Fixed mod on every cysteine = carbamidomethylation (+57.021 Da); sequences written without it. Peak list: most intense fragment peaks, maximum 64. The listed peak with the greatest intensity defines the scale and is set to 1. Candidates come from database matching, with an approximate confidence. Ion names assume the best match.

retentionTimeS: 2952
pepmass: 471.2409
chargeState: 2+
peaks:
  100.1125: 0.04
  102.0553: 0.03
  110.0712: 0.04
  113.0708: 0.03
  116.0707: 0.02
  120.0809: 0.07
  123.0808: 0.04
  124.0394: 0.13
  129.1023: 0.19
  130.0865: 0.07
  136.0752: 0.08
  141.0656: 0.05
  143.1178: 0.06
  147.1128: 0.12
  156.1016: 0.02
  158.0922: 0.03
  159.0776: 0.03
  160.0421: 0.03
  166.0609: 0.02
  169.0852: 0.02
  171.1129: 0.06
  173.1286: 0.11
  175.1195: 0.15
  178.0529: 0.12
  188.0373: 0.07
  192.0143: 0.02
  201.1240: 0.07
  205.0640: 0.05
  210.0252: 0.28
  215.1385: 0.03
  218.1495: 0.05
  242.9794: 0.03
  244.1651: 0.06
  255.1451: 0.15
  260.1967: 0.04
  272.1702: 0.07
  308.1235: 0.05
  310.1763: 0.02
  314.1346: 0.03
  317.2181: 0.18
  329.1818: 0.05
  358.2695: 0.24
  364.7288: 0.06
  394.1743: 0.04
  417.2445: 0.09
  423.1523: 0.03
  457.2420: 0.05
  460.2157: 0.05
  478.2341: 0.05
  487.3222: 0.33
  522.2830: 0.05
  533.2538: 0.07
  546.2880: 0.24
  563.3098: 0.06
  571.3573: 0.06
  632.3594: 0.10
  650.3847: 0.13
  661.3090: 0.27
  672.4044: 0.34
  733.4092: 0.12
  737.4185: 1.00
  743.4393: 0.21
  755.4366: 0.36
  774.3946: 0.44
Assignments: y1+ at 147.11 | y2+ at 260.20 | y3+ at 317.22 | y5+ at 487.32 | y5++ at 244.17 | y6+ at 650.38 | y7+ at 737.42 | b2+ at 205.06 | y1-H2O+ at 129.10 | y1-NH3+ at 130.09 | b2-CH4SO+ at 141.07 | int SYG at 308.12 | Y immonium at 136.08
Proposed sequence: GM(ox)SYGLGLK
Confidence in the match: near certain, 99%
Not ruled out: none
Modifications: oxidation on M2 | Theoretical neutral mass: 940.4688 Da | Precursor error: -1.7 ppm | Cleavages seen: 6 of 8 | Protein: Bacterial surface antigen (D15) domain-containing protein (CHLRE_03g175200v5, A8IE32) | Protein positions: 762-770 | Organism: Chlamydomonas reinhardtii | Order not shown by the fragments: G1-M2, G5-L6

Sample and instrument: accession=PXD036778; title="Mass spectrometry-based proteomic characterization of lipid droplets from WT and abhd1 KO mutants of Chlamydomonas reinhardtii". The analysed material came from Chlamydomonas reinhardtii. Recorded for this sample: material: isolated lipid droplets; treatment: nitrogen starvation; genotype: abhd1-2 knockout. Cleavage enzyme: trypsin. For these measurements the instrument was Q Exactive HF.